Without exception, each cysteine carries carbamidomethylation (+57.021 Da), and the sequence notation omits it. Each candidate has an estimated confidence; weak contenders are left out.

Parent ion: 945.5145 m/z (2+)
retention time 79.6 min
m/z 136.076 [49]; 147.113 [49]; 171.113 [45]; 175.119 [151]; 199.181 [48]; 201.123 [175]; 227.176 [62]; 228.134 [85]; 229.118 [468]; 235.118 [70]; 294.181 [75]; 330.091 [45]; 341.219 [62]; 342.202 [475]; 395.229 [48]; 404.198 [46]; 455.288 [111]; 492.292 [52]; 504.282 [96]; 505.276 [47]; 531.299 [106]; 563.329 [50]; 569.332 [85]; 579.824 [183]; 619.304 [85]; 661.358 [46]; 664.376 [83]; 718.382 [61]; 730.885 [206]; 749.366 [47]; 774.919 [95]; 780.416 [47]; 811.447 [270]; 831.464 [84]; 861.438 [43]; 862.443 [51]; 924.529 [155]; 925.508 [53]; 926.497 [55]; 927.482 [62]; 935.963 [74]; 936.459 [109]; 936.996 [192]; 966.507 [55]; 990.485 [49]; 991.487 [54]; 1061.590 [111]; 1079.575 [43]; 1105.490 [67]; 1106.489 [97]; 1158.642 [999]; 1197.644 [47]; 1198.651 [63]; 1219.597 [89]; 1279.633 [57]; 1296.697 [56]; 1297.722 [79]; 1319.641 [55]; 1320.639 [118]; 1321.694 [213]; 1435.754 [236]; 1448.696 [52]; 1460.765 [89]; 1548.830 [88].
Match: DLLLNYPHIFTAGLFR [99%]
Modifications: none
Monoisotopic mass: 1889.0200 Da
Precursor error: -2.9 ppm
Matched intensity: 71%
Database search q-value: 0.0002
Protein match: Saccharopine dehydrogenase NADP binding domain-containing protein (PSYICH_LOCUS12956, A0A9P0D3T0)
Protein positions: 306-321
Organism: Psylliodes chrysocephalus
Matched peaks: 1158.642 is y10, 342.202 is b3, 229.118 is b2, 811.447 is y7, 1435.754 is y12, 1321.694 is y11, 936.996 is p-NH3^2, 579.824 is y10^2, 201.123 is a2, 924.529 is y8, 175.119 is y1, 455.288 is b4, 1061.590 is y9, 531.299 is y9^2, 504.282 is int. LLNY, 774.919 is y13^2, 1548.830 is y13, 569.332 is b5, 228.134 is int. LN, 831.464 is y14^2, 664.376 is y6, 235.118 is int. PH, 227.176 is int. LL, 341.219 is int. LLN, 718.382 is y12^2, 966.507 is b8, 492.292 is y4, 563.329 is y5, 136.076 is immonium Y, 199.181 is int. LL-CO, 661.358 is y11^2, 171.113 is int. GL, 1079.575 is b9

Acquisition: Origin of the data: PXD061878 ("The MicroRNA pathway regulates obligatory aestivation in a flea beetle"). The specimen is from Psylliodes chrysocephalus. Proteins were digested with trypsin. For these measurements the instrument was Q Exactive and fragmentation was done by HCD.